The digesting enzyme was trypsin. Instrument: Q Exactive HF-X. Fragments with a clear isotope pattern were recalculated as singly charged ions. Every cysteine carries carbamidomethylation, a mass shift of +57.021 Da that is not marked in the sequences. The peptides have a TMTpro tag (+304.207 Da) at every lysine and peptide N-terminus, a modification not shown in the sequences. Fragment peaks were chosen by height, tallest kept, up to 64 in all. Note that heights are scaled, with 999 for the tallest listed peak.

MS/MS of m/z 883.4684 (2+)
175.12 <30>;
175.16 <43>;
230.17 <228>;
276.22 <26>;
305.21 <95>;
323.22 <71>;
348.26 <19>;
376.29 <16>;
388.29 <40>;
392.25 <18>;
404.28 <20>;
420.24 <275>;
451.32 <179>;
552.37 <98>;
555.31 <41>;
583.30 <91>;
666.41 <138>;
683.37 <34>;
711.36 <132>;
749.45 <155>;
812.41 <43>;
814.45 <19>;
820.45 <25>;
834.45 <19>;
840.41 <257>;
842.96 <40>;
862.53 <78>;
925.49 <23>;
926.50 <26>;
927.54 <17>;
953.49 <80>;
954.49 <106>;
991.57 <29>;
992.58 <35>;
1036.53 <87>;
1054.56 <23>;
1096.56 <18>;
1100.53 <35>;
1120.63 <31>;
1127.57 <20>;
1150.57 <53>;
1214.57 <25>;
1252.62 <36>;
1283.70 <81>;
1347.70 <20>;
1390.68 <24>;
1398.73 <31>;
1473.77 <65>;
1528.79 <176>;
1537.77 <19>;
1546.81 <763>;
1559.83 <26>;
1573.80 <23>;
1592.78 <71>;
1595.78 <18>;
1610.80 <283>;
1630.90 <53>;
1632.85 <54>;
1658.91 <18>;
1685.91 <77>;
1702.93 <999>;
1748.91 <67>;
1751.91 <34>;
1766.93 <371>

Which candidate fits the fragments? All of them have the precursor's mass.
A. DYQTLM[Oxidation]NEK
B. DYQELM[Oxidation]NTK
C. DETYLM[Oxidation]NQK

DYQELM[Oxidation]NTK, candidate B. The matched b and y ions number 6 for A, 10 for B and 2 for C.

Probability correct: 99%
Peak annotations: 305.21 [cleaved tag]; 392.25 [a1]; 420.24 [b1]; 451.32 [y1]; 552.37 [y2]; 555.31 [a2]; 583.30 [b2]; 666.41 [y3]; 683.37 [a3]; 711.36 [b3]; 749.45 [y4-CH4SO]; 812.41 [a4]; 840.41 [b4]; 862.53 [y5-CH4SO]; 925.49 [a5]; 926.50 [a5 isotope]; 953.49 [b5]; 991.57 [y6-CH4SO]; 992.58 [y6-CH4SO isotope]; 1036.53 [b6-CH4SO]; 1100.53 [b6]; 1150.57 [b7-CH4SO]; 1214.57 [b7]